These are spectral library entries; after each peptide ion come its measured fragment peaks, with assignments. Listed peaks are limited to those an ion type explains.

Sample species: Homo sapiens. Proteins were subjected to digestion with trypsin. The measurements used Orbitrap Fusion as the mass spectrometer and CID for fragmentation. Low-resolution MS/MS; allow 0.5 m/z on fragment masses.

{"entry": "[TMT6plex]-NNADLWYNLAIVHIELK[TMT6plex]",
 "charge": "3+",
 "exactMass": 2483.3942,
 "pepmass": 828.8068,
 "data": {"667.5": [1.000, "b9++"],"877.6": [0.764, "b13++"],"618.3": [0.576, "y3"],"868.7": [0.492, "y5"],"731.4": [0.476, "y4"],"703.0": [0.449, "b10++"],"376.4": [0.345, "y1"],"489.3": [0.286, "y2"],"967.6": [0.284, "y6"],"999.0": [0.275, "b15++"],"943.5": [0.274, "b6"],"757.5": [0.266, "b5"],"921.3": [0.251, "y13++"],"1055.2": [0.192, "b16++"],"771.4": [0.179, "y11++"],"869.6": [0.169, "y5 13C"],"944.5": [0.155, "b6 13C"],"619.4": [0.151, "y3 13C"],"644.2": [0.150, "b4"],"434.9": [0.143, "y5++"],"1617.9": [0.135, "b12 13C"],"1617.0": [0.133, "b12"],"690.1": [0.109, "y10++"],"1518.0": [0.105, "b11"],"968.5": [0.099, "y6 13C"],"600.3": [0.084, "y3-H2O"],"484.4": [0.075, "y6++"],"1404.8": [0.075, "b10"],"610.9": [0.074, "b8++"],"490.4": [0.074, "y2 13C"]}}
Confidence: 99%

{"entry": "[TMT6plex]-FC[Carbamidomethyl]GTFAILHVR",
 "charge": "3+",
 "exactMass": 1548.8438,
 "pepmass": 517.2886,
 "data": {"524.4": [1.000, "y4"],"411.2": [0.989, "y3"],"637.4": [0.776, "y5"],"412.7": [0.768, "b5-H2O++"],"638.8": [0.561, "b9++"],"913.5": [0.560, "b6"],"457.3": [0.553, "b6++"],"695.4": [0.525, "b4"],"708.4": [0.492, "y6"],"842.5": [0.445, "b5"],"428.4": [0.292, "y7++"],"421.7": [0.284, "b5++"],"319.4": [0.251, "y5++"],"688.5": [0.245, "b10++"],"354.9": [0.204, "y6++"],"274.3": [0.196, "y2"],"262.8": [0.164, "y4++"],"594.4": [0.154, "b3"],"855.7": [0.150, "y7"],"709.4": [0.122, "y6 13C"],"914.7": [0.111, "b6 13C"],"448.2": [0.094, "b6-H2O++"],"175.2": [0.087, "y1"],"206.3": [0.081, "y3++"],"537.4": [0.069, "b2"],"1139.7": [0.047, "b8"]}}
Confidence: 99%

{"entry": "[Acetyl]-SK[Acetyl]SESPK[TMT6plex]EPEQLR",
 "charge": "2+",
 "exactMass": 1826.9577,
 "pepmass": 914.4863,
 "data": {"642.3": [1.000, "y5 or b9++"],"656.9": [0.890, "y9++"],"1186.7": [0.879, "b8"],"613.4": [0.460, "y8++"],"905.5": [0.329, "parent-H2O++"],"1225.8": [0.310, "y8"],"1313.0": [0.219, "y9"],"764.9": [0.218, "y11++"],"1057.6": [0.176, "b7"],"849.9": [0.171, "y12++"],"1412.8": [0.163, "b10"],"416.2": [0.160, "y3"],"1653.9": [0.135, "b12"],"625.4": [0.119, "y5-NH3"],"1168.6": [0.073, "b8-H2O"],"369.1": [0.065, "b3-H2O"],"1540.8": [0.062, "b11"],"1528.9": [0.053, "y11"],"282.1": [0.051, "b2-H2O"],"1654.9": [0.041, "b12 13C"],"545.3": [0.035, "y4"],"753.5": [0.033, "y6-H2O"]}}
Confidence: 99%